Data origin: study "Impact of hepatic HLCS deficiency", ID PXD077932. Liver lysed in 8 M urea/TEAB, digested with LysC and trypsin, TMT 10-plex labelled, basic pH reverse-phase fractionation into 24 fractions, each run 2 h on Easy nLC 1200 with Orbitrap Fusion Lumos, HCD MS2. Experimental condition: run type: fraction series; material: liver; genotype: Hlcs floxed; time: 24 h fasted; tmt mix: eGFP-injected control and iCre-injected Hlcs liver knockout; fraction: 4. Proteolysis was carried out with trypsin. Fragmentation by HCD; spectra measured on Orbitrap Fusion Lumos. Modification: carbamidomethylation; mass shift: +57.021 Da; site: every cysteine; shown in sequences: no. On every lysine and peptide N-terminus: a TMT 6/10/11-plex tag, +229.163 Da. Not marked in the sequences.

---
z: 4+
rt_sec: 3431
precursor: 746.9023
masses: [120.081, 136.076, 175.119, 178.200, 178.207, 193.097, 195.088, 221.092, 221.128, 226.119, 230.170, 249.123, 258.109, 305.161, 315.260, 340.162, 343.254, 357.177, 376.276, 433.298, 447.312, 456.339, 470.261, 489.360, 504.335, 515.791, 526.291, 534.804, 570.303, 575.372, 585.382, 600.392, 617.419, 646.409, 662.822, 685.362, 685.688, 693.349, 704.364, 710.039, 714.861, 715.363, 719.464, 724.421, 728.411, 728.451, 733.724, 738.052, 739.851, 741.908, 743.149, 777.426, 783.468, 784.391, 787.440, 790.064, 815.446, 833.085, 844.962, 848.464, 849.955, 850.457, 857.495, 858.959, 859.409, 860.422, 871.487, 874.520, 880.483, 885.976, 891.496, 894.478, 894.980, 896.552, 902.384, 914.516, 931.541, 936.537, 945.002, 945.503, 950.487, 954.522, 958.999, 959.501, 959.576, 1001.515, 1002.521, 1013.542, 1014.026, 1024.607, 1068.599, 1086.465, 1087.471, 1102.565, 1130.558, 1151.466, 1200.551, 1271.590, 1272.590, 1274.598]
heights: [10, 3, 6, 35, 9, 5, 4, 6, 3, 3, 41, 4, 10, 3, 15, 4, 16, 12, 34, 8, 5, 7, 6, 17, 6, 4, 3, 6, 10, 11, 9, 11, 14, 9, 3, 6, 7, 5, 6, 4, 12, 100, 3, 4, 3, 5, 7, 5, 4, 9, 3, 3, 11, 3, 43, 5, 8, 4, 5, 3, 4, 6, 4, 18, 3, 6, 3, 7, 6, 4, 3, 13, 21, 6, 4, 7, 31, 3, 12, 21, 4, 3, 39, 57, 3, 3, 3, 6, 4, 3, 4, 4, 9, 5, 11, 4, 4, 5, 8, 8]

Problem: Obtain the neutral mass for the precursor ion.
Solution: 2983.580 Da = 4 × (m/z − 1.00728).

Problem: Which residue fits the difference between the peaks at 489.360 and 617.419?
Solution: The spacing comes out at 128.059. That corresponds to glutamine (Q), residue mass 128.059.

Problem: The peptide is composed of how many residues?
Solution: The peptide is 22 residues long.

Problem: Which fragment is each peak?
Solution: 959.501 b15^2 M+1, 787.440 b5, 230.170 intact tag, 958.999 b15^2, 376.276 y1, 931.541 y6, 894.980 b14^2 M+1, 858.959 b13^2, 489.360 y2, 343.254 b1, 315.260 a1, 617.419 y3, 894.478 b14^2, 600.392 y3-17, 120.081 imm F, 741.908 b11^2, 585.382 b3, 815.446 b12^2, 874.520 y5, 456.339 b2, 914.516 y6-17, 704.364 b17^3, 850.457 b13-18^2 M+1, 685.362 b10^2, 1013.542 b7-17, 534.804 y7^2, 790.064 b19^3, 728.451 y4-18, 849.955 b13-18^2, 515.791 b7^2, 857.495 y5-17, 1068.599 y7, 950.487 b15-17^2, 340.162 PQN internal, 526.291 y7-17^2

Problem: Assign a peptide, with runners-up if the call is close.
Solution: LLESDSRPQNLFSAEHGQEQLK
Estimated probability: 0.99